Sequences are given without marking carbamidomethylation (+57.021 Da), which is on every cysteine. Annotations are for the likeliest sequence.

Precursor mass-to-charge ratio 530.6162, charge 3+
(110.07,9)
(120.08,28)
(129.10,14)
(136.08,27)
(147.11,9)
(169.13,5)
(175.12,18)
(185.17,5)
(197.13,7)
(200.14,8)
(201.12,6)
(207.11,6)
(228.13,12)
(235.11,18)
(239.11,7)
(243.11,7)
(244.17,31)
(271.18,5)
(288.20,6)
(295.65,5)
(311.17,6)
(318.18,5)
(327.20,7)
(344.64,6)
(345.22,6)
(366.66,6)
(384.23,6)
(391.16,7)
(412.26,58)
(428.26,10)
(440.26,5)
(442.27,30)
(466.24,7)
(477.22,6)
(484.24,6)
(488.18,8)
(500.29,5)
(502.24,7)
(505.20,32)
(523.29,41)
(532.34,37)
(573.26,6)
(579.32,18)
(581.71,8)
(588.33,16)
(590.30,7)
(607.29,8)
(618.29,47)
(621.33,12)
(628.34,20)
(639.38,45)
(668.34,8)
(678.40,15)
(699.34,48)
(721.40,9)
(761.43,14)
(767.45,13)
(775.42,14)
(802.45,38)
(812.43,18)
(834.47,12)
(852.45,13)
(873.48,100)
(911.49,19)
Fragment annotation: 120.08: imm(F), 129.10: y(1)-H2O, 136.08: imm(Y), 147.11: y(1), 200.14: internal-NI-CO, 228.13: internal-NI, 235.11: a(2), 243.11: internal-QN, 244.17: y(2), 327.20: internal-NIV, 391.16: b(3), 412.26: y(4), 488.18: b(4)-NH3, 505.20: b(4), 523.29: y(5)-NH3, 590.30: a(5), 618.29: b(5), 639.38: y(6), 699.34: b(6)-H2O, 802.45: y(7), 873.48: y(8)
Match: DFQNIVAYVQPAPK (99%)
Modifications: none
Monoisotopic mass: 1588.8249 Da
Explained intensity: 57%
Bond coverage: 9 of 13
Protein match: Family UPF0139 protein (BN1205_039350, A0A125YKC4)
Observed mass: 1588.827 Da
Residues whose order the peaks leave open: D1-Q3, V9-Q10, P11-A12

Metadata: Organisms in this study: Homo sapiens and Toxoplasma gondii RH. Infected human fibroblasts were lysed in cell lysis buffer. Proteins were stacked on a NuPAGE gel and digested in-gel with trypsin. NanoLC-MS/MS used a 200 cm µPAC column, a 360-min gradient and a Q Exactive HF. Sample conditions: strain: RH AP2XII-1 mAID / AP2XI-2 mAID; material: infected human foreskin fibroblast cells; genotype: AP2XII-1 and AP2XI-2 conditional double knockdown (auxin-inducible degron); treatment: indole-3-acetic acid (AP2 depletion); time: 48 h; medium: DMEM with 10% fetal bovine serum. The digesting enzyme was trypsin. Mass spectrometer used: Q Exactive HF.